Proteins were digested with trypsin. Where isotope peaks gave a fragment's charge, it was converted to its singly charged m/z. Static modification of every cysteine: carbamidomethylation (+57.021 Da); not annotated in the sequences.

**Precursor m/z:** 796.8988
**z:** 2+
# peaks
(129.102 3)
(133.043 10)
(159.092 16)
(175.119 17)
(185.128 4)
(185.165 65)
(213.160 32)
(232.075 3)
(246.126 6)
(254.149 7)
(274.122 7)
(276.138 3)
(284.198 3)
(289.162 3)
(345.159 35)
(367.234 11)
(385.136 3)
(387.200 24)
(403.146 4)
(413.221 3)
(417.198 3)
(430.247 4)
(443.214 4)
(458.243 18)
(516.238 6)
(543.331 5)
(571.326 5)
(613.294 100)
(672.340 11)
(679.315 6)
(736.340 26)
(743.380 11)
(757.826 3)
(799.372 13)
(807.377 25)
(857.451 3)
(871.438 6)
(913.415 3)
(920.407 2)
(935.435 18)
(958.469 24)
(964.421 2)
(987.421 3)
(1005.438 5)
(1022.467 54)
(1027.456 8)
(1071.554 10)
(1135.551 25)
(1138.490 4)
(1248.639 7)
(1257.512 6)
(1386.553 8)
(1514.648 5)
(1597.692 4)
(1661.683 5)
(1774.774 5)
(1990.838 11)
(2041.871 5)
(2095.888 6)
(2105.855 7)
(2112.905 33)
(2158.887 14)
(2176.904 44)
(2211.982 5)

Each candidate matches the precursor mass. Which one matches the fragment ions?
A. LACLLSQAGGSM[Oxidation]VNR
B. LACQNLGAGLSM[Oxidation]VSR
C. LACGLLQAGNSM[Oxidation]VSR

The answer is A, LACLLSQAGGSM[Oxidation]VNR.

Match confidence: near certain, 99%
Fragment matches: Imm-C(cam) (133.043) | y1 (175.119) | b2 (185.128) | y2 (289.162) | b3 (345.159) | a4 (430.247) | b4 (458.243) | a5 (543.331) | b5 (571.326) | y7-CH4SO (672.340) | y6 (679.315) | y7 (736.340) | y8-CH4SO (743.380) | y8 (807.377) | b8 (857.451) | y9-CH4SO (871.438) | y9 (935.435) | y10-CH4SO (958.469) | y10-NH3 (1005.438) | y10 (1022.467) | y11-CH4SO (1071.554) | y11 (1135.551) | y12 (1248.639)